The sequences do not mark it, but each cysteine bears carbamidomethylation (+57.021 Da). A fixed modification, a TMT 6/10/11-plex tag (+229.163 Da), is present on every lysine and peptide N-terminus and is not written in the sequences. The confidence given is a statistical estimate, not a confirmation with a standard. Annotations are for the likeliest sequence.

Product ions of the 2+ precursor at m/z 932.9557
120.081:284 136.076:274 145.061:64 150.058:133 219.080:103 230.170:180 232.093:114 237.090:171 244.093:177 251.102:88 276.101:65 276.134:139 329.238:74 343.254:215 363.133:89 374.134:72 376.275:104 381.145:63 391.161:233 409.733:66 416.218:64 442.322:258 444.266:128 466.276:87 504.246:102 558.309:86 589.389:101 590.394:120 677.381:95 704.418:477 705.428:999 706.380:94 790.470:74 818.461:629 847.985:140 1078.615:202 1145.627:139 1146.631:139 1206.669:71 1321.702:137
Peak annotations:
m/z 150.06: y1 +M
m/z 237.09: y2 +S
m/z 381.15: y4 +SG
m/z 329.24: b1 +V
m/z 444.27: b2 +D
m/z 558.31: b3 +N
m/z 818.46: b5 +FI
m/z 1078.62: b7 +LF
m/z 1206.67: b8 +Q
m/z 1321.70: b9 +D
m/z 219.08: y2-H2O
m/z 276.10: y3-H2O
m/z 363.13: y4-H2O
m/z 790.47: a5
m/z 232.09: int. SGS
m/z 391.16: int. FQD
m/z 504.25: int. LFQD
m/z 120.08: F immonium
m/z 136.08: Y immonium
m/z 230.17: tag ion
Peptide call: VDNFILFQDYSGSM
Est. probability: 0.99
Modifications: only the fixed ones
Molecular formula: C82[13C]4H126N17[15N]O26S
Matched intensity: 47%
Cleavages seen: 10 of 13
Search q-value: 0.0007
Source protein: OmpA-like domain-containing protein (DQK91_12675, A0A6P1ZG84)
Organism: Oceanidesulfovibrio marinus
Measured neutral mass: 1863.897 Da
Peptide ends: one end was not made by the enzyme
Residues the ladder does not order: F4-I5, L6-F7, S11-G12

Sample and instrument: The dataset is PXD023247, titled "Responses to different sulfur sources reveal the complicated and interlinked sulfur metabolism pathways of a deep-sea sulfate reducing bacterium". Taxon: Oceanidesulfovibrio marinus. Experimental condition: run type: fraction series; strain: CS1; material: cells. The proteins had been digested by trypsin. Fragmentation: HCD; instrument: Q Exactive Plus.